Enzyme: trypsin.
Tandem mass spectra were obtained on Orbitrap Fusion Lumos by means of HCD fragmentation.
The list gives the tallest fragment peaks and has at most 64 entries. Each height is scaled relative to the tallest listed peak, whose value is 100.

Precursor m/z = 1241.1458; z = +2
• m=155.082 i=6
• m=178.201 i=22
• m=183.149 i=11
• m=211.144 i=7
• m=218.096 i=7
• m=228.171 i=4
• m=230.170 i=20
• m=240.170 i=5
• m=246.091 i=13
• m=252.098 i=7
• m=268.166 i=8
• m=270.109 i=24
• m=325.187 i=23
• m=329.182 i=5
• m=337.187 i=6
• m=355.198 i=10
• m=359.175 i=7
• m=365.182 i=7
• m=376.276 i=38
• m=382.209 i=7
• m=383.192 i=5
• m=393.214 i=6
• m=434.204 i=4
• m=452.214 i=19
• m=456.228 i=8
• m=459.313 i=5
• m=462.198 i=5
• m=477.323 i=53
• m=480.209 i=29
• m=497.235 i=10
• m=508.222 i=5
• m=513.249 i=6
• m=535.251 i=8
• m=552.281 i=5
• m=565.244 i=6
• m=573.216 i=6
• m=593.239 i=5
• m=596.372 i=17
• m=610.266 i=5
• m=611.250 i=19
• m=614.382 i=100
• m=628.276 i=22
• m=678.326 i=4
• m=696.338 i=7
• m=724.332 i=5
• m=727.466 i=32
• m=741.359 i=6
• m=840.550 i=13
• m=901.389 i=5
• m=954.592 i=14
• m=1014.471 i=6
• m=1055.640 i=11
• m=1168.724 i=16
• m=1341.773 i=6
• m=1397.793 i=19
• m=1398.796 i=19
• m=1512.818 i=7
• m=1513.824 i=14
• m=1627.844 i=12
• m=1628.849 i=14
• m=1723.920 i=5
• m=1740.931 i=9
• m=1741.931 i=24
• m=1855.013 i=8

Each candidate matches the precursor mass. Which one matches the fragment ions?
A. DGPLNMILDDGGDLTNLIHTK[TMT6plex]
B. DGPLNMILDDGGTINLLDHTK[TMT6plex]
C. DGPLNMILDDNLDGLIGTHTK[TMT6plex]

Answer: A
In terms of matched b and y ions, the counts are 17 for A, 12 for B and 13 for C.

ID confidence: 99%
Identified fragments:
155.08	int GP
183.15	int PL-CO
211.14	int PL
218.10	int NM-CO
230.17	cleaved tag
246.09	int NM
252.10	b3-H2O
268.17	int GPL
270.11	b3
325.19	int PLN
329.18	int LTN
355.20	a4
359.18	int LNM
365.18	b4-H2O
376.28	y1
382.21	int GPLN
383.19	b4
456.23	int PLNM
459.31	y2-H2O
477.32	y2
480.21	b5-NH3
497.24	b5
596.37	y3-H2O
610.27	b6-H2O
611.25	b6-NH3
614.38	y3
628.28	b6
724.33	b7-NH3
727.47	y4
741.36	b7
840.55	y5
954.59	y6
1055.64	y7
1168.72	y8
1397.79	y11
1398.80	y11 isotope
1512.82	y12
1627.84	y13
1628.85	y13 isotope
1723.92	y14-NH3
1740.93	y14